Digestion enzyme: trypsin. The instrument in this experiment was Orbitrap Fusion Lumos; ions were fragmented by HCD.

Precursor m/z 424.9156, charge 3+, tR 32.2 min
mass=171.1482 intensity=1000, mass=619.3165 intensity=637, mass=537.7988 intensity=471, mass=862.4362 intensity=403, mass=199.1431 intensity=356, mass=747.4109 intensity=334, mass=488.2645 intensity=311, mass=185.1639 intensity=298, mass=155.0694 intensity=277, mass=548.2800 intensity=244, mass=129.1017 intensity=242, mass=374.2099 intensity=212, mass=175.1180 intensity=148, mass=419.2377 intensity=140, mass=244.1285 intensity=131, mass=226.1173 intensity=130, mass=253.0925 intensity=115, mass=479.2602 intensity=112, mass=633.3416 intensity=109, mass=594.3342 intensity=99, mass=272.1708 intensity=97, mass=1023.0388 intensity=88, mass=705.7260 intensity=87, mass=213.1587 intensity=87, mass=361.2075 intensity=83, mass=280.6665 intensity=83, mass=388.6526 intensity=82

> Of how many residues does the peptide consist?
Residues: 11.

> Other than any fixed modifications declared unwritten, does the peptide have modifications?
Negative.

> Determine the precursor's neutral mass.
The calculation (m/z − 1.00728) × 3 returns 1271.725 Da.

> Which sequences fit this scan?
VVVLDKAEFPR
Est. probability: 99%

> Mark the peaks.
175.12 (y1), 272.17 (y2), 419.24 (y3), 548.28 (y4), 619.32 (y5), 747.41 (y6), 374.21 (y6 2+), 862.44 (y7), 488.26 (y8 2+), 537.80 (y9 2+), 199.14 (b2), 479.26 (y8-H2O 2+), 171.15 (a2), 185.16 (int. VL-CO), 213.16 (int. VL), 244.13 (int. DK)